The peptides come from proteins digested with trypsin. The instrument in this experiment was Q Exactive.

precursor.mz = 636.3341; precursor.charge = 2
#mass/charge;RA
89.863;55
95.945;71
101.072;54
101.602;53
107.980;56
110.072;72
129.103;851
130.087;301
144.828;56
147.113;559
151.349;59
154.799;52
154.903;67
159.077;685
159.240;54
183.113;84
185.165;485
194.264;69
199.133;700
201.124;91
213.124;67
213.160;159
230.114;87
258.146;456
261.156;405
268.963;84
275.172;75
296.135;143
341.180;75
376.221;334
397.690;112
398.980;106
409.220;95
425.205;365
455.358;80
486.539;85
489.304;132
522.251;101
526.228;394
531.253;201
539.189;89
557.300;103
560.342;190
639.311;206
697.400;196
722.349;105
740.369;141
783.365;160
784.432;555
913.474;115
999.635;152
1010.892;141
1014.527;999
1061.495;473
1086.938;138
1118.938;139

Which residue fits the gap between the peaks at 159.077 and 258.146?
The peaks are 99.069 apart, matching valine (V) with residue mass 99.068.

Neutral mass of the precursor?
Evaluating 2 × (m/z − 1.00728) gives 1270.654 Da.

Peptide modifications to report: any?
No, none to report.

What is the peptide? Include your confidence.
SAVTESHAITQK
How sure: 99%

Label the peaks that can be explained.
- y9, 1014.527
- y1-18, 129.103
- b2, 159.077
- y1, 147.113
- y7, 784.432
- b3, 258.146
- y3, 376.221
- y1-17, 130.087
- y6, 697.400
- y5, 560.342
- b8, 783.365
- int. SHA, 296.135
- y4, 489.304
- y8, 913.474
- y10^2+, 557.300
- int. SHAI, 409.220
- int. VT, 201.124
- int. TQ, 230.114
- int. VT-18, 183.113
- y2, 275.172
- b4-18, 341.180
- H immonium, 110.072
- Q immonium, 101.072

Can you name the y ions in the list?
y1, y2, y3, y4, y5, y6, y7, y8, y9 and y10.